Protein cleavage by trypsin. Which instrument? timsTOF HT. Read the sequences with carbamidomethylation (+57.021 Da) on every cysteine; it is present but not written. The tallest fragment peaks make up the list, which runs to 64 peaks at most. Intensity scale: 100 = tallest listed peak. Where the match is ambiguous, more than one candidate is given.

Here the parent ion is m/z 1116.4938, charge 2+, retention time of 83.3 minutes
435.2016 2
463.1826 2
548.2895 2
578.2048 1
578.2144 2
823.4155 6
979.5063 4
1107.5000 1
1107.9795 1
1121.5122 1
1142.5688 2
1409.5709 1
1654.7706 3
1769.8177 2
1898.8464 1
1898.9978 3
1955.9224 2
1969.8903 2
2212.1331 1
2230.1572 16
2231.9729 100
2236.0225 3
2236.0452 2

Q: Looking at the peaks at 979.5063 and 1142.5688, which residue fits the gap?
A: The gap comes to 163.0625. The residue that fits is tyrosine (Y), residue mass 163.0633.

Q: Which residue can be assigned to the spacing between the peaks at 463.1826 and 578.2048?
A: Measured gap 115.0222 versus residue mass 115.0269: a match to aspartate (D).

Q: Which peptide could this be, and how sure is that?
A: FDAEDPDNWYGVGFAICQK
Chance of being right: 0.99

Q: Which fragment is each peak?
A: precursor at 2231.9729; y7 at 823.4155; y9 at 979.5063; y14 at 1654.7706; y3 at 435.2016; y4 at 548.2895; y10 at 1142.5688; b4 at 463.1826; y15 at 1769.8177; y17 at 1969.8903; b5 at 578.2048; precursor-H2O^2 at 1107.5000; y16 at 1898.8464; b12 at 1409.5709; precursor-NH3^2 at 1107.9795

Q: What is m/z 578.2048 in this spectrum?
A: What appears at m/z 578.2048 is b5, namely the first 5 residues (FDAED), charge 1+.

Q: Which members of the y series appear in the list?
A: y3, y4, y7, y9, y10, y14, y15, y16 and y17.

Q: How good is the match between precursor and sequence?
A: Calculated m/z 1116.4888 implies an error of +4.5 ppm.

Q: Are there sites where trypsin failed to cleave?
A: Count: 0.